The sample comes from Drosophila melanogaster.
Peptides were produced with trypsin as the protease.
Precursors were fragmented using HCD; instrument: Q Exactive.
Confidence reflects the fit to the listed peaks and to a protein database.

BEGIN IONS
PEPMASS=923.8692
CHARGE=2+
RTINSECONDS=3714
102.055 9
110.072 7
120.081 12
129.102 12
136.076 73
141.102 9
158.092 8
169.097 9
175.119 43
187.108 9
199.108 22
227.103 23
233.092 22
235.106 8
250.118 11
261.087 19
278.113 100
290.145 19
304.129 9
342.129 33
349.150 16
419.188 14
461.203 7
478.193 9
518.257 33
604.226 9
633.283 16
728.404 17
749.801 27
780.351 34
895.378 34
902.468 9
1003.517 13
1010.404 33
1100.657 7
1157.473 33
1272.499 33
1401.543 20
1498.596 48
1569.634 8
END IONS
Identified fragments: E immonium 102.055, F immonium 120.081, Y immonium 136.076, AP-CO internal 141.102, y_1-NH3 158.092, AP internal 169.097, y_1 175.119, PE-CO internal 199.108, PE internal 227.103, a_2 250.118, b_2-NH3 261.087, b_2 278.113, y_2 290.145, PED internal 342.129, b_3 349.150, y_3 419.188, y_4 518.257, PEDFD internal 604.226, y_5 633.283, y_12++ 749.801, y_6 780.351, y_7 895.378, y_8 1010.404, y_9 1157.473, y_10 1272.499, y_11 1401.543, y_12 1498.596, y_13 1569.634
Best candidate: YNAPEDFDDFDVEDR
Confidence: 99%
Mods: none; Intensity explained: 85%; From protein: Nuclear RNA export factor 1 (sbr, Q9U1H9); Position in protein: 23-37; Precursor neutral mass: 1845.724 Da